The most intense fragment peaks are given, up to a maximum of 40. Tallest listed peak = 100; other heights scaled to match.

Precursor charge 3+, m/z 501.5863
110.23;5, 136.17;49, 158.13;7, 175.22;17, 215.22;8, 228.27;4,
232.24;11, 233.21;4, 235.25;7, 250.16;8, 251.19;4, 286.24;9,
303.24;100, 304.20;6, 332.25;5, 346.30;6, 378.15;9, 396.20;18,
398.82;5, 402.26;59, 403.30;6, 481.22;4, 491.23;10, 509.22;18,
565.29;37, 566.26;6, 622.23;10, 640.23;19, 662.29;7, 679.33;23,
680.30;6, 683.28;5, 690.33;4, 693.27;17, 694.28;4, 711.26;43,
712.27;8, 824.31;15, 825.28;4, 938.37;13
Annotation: 175.22 -> y1 +R; 232.24 -> y2 +G; 303.24 -> y3 +A; 402.26 -> y4 +V; 565.29 -> y5 +Y; 679.33 -> y6 +N; 396.20 -> b3 +EEH; 509.22 -> b4 +L; 640.23 -> b5 +M; 711.26 -> b6 +A; 824.31 -> b7 +L; 938.37 -> b8 +N; 158.13 -> y1-NH3; 662.29 -> y6-NH3; 378.15 -> b3-H2O; 491.23 -> b4-H2O; 622.23 -> b5-H2O; 693.27 -> b6-H2O; 481.22 -> a4; 136.17 -> Imm-Y; 403.30 -> y4 M+1; 566.26 -> y5 M+1; 680.30 -> y6 M+1; 694.28 -> b6-H2O M+1; 712.27 -> b6 M+1; 825.28 -> b7 M+1
Likeliest peptide: EEHLMALNYVAGR, probability 99%
Modified residues: none
Monoisotopic mass: 1501.7347 Da
Cleavages seen: 10 of 12

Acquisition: The sample was taken from Salmonella phage SPN3US. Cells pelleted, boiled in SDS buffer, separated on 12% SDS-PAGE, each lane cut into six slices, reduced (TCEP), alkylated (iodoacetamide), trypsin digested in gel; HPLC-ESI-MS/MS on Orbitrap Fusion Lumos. Sample details: material: cells; medium: M9CA medium with glucose. Enzyme used for proteolysis: trypsin. Data acquired on Orbitrap Fusion Lumos. Fragments were measured at unit resolution, so match them within 0.5 m/z.